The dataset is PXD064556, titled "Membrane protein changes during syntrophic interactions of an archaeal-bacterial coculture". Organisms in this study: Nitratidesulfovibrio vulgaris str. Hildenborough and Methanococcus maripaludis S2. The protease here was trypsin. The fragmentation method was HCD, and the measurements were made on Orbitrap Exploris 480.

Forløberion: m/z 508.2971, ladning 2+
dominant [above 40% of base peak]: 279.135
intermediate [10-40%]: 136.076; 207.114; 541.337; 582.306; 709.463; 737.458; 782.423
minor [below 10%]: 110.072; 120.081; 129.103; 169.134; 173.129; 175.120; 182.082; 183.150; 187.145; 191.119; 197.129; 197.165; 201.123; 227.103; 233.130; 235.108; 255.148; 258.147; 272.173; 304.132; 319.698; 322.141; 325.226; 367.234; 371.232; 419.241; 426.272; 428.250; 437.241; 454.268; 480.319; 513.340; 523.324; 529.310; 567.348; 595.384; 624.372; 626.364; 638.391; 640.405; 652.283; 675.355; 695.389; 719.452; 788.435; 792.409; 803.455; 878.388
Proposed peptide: KEIGLPVPY, probability 75%; alternatively KELGLPVPY, probability 25%
I/L variants: identical fragment masses.
Interpreted peaks (best match): imm(Y) = 136.076 | int. PV-CO = 169.134 | y_1 = 182.082 | int. PV = 197.129 | b_2 = 258.147 | y_2 = 279.135 | b_6(2+) = 319.698 | int. GLPV = 367.234 | b_3 = 371.232 | b_4 = 428.250 | a_5 = 513.340 | b_5-H2O = 523.324 | b_5 = 541.337 | b_6 = 638.391 | a_7 = 709.463 | b_7-H2O = 719.452 | b_7 = 737.458
Probably mixed in: AYSLYFPR (2+), giving y_1 = 175.120 | b_2 = 235.108 | y_2 = 272.173 | b_3 = 322.141 | y_3 = 419.241 | y_4 = 582.306 | y_5 = 695.389 | y_6 = 782.423